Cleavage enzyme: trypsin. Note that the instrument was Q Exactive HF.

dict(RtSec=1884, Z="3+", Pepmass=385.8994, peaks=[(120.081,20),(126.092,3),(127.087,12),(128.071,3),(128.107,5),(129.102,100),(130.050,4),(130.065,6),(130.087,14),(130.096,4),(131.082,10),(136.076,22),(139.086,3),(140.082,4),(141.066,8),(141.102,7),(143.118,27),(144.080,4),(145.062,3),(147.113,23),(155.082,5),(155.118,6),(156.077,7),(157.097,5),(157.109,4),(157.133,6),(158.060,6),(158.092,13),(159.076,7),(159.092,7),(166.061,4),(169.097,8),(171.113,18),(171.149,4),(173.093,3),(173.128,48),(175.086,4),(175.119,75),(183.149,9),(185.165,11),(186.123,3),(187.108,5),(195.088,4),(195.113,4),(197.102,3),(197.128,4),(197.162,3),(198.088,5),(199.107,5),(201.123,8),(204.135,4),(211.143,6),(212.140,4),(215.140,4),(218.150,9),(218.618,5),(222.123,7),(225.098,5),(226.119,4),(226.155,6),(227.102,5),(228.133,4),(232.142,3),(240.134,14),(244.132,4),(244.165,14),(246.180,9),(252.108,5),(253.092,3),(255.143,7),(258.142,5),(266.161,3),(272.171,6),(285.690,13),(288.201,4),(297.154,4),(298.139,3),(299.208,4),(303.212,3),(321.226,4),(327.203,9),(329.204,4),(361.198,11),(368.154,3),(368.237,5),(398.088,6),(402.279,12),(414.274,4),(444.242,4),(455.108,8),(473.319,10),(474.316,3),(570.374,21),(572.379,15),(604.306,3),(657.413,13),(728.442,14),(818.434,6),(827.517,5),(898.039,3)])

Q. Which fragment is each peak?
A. y1 +R at 175.119 | y2 +K at 303.212 | y3 +V at 402.279 | y4 +A at 473.319 | y5 +P at 570.374 | y5(2+) at 285.690 | y6 +S at 657.413 | y6(2+) at 329.204 | y7 +A at 728.442 | y8 +V at 827.517 | b2 +GT at 159.076 | y1-H2O at 157.109 | y1-NH3 at 158.092 | b2-H2O at 141.066 | b3-H2O at 198.088 | a2 at 131.082 | int. VAS-H2O at 240.134 | int. VAS at 258.142 | int. AVK at 299.208

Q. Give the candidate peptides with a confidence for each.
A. GTGLVASPAVKR (high, 99%)

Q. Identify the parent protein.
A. Small ribosomal subunit protein uS5 (CAN33_0033730, A0A505HWK6, Aspergillus niger), residues 212 to 223 (other genes whose proteins hold it: 4).

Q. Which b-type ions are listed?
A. b2.

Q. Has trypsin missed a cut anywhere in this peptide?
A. 1 altogether: after K11.

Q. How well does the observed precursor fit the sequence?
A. theoretical_mz=385.8997; error=-0.7 ppm.